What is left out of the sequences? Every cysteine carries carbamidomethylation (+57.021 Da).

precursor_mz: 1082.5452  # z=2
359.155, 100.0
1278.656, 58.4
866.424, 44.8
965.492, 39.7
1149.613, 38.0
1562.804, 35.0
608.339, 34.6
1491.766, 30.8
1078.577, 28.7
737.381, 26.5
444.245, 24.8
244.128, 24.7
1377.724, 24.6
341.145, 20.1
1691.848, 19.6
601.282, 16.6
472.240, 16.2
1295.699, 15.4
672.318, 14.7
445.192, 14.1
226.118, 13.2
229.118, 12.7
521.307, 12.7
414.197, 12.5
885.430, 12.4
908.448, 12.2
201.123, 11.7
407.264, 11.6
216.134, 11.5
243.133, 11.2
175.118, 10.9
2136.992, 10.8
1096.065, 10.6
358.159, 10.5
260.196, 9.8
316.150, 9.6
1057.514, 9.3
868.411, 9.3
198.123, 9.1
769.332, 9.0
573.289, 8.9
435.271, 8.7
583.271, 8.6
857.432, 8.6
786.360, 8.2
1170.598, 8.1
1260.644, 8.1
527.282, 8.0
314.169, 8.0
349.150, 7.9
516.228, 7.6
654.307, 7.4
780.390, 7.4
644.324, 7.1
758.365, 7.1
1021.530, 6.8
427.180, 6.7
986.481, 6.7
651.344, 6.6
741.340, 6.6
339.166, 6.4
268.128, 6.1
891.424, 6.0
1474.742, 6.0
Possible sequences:
  K[Formyl]SDLEANVEALVEESSFLR: probable
Modified residues: formylation on K1
Molecular formula: C93H150N24O35
Intensity explained: 41%
Bond coverage: 9 of 18
Residues whose order the peaks leave open: K1-S2, E9-S16, F17-L18
Matched peaks:
175.118 → y1
216.134 → a2
226.118 → b2-H2O
244.128 → b2
314.169 → int(LEA)
316.150 → int(SDL)
341.145 → b3-H2O
358.159 → int(DLE)
359.155 → b3
414.197 → int(EANV)
435.271 → y3
444.245 → a4
445.192 → int(SDLE)
472.240 → b4
573.289 → a5
583.271 → b5-H2O
601.282 → b5
644.324 → a6
654.307 → b6-H2O
672.318 → b6
758.365 → a7
769.332 → b7-NH3
786.360 → b7
857.432 → a8
868.411 → b8-NH3
885.430 → b8
986.481 → b18-H2O 2+
1474.742 → y13-H2O

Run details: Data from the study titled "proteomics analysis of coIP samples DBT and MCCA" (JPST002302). The material is from Mus musculus. Sample conditions: genotype: wild type; treatment: anti-MCCA antibody pull-down. The peptides result from digestion with trypsin. The measurements used Q Exactive as the mass spectrometer and HCD for fragmentation.